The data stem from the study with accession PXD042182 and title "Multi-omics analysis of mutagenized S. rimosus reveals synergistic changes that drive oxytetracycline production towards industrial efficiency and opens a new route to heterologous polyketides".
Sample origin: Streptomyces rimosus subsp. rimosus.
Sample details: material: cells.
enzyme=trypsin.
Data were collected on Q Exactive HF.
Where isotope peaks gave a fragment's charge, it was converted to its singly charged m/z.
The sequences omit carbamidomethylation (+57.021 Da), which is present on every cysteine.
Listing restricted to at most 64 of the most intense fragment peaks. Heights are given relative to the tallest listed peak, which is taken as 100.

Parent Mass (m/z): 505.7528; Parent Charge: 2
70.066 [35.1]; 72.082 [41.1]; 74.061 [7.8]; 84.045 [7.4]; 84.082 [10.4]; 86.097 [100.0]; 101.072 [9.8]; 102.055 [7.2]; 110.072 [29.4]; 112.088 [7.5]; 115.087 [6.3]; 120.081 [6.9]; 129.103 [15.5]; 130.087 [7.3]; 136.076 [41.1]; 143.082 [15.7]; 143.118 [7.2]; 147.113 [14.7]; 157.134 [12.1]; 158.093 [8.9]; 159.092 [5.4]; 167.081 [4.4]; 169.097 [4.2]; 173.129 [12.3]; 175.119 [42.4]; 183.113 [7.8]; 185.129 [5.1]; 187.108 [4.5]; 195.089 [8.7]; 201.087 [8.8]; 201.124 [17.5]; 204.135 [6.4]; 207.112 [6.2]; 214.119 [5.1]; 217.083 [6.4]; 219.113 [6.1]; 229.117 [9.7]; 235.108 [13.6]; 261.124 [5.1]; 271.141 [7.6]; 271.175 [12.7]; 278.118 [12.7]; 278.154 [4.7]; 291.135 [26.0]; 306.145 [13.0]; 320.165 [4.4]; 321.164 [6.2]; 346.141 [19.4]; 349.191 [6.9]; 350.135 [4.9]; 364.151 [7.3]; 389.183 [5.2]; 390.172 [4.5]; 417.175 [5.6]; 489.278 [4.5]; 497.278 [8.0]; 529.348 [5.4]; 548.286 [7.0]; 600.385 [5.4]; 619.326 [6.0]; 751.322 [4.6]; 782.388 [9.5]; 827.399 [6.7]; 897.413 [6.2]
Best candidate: LDYAAQAMK (prob. 0.99)
Mods: none
Calculated mass: 1009.4903 Da
Precursor error: +0.8 ppm
Backbone bonds with an ion: 7 of 8
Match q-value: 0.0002
Source protein: peptidylprolyl isomerase (fkbP1, A0ABY3Z9R2)
Taxon: Streptomyces rimosus
Observed mass: 1009.491 Da
Residues whose order the peaks leave open: A5-Q6
Labelled peaks:
immonium Q-NH3	84.05
immonium K-NH3	84.08
immonium L/I	86.10
immonium Q	101.07
y1-H2O	129.10
y1-NH3	130.09
immonium Y	136.08
y1	147.11
a2	201.12
b2	229.12
y2-NH3	261.12
internal-AAQ	271.14
y2	278.15
internal-YAA	306.15
y3	349.19
internal-DYA	350.14
y5	548.29
y6	619.33
y7	782.39
y8	897.41